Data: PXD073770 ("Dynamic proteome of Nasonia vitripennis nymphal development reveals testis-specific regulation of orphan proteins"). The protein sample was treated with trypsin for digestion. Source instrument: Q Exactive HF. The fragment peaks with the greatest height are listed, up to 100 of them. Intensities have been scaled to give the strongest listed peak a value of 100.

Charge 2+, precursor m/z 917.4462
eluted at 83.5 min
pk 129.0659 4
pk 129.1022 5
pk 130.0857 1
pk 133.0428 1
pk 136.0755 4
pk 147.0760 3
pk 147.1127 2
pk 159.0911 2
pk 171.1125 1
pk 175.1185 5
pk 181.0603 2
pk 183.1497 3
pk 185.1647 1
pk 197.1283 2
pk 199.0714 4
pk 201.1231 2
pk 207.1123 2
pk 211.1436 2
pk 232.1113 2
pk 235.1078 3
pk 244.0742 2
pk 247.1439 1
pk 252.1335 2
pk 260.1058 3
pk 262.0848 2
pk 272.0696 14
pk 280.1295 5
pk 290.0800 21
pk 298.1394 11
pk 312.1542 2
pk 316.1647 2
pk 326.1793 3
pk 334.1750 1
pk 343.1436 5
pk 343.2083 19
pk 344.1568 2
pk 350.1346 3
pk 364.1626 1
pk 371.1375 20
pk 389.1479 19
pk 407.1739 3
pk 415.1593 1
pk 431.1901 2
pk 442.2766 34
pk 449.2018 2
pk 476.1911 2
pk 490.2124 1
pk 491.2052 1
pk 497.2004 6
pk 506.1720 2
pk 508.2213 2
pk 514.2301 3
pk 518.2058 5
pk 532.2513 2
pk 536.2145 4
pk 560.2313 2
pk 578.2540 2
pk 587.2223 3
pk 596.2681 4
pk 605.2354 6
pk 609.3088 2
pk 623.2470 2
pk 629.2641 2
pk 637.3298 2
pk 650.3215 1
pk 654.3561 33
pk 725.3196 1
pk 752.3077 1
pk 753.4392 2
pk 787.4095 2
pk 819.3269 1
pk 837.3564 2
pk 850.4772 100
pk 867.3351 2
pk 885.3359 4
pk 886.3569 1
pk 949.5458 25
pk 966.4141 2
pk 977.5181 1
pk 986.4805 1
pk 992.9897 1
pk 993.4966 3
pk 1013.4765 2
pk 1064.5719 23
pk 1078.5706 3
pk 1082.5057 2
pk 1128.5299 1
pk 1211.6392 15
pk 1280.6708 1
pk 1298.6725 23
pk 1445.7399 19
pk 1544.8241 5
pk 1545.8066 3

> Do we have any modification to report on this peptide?
Yes. The peptide carries the following: carbamidomethylation on C2.

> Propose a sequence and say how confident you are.
EC(+57.02)VFSFDVPVPDVPAR, probability 99%

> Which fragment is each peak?
133.04 -> immonium C(cam); 175.12 -> y1; 197.13 -> int VP; 207.11 -> int FS-CO; 232.11 -> int C(+57.02)V-CO; 235.11 -> int FS; 247.14 -> int VF; 260.11 -> int C(+57.02)V; 262.08 -> a2; 272.07 -> b2-H2O; 290.08 -> b2; 312.15 -> int DVP; 316.16 -> int VFS-H2O; 326.18 -> y3-NH3; 334.18 -> int VFS; 343.21 -> y3; 350.13 -> int SFD; 371.14 -> b3-H2O; 389.15 -> b3; 407.17 -> int C(+57.02)VF; 442.28 -> y4; 449.20 -> int SFDV; 497.20 -> int FSFD; 508.22 -> a4; 518.21 -> b4-H2O; 536.21 -> b4; 605.24 -> b5-H2O; 623.25 -> b5; 637.33 -> y6-NH3; 654.36 -> y6; 752.31 -> b6-H2O; 850.48 -> y8; 867.34 -> b7-H2O; 885.34 -> b7; 949.55 -> y9; 1064.57 -> y10; 1211.64 -> y11; 1280.67 -> y12-H2O; 1298.67 -> y12; 1445.74 -> y13

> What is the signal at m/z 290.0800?
m/z 290.0800 is assigned as b2, that is, the first 2 residues (EC), charge 1+.

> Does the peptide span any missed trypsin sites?
None present.

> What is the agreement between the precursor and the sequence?
We calculate m/z 917.4456, so the error is +0.6 ppm.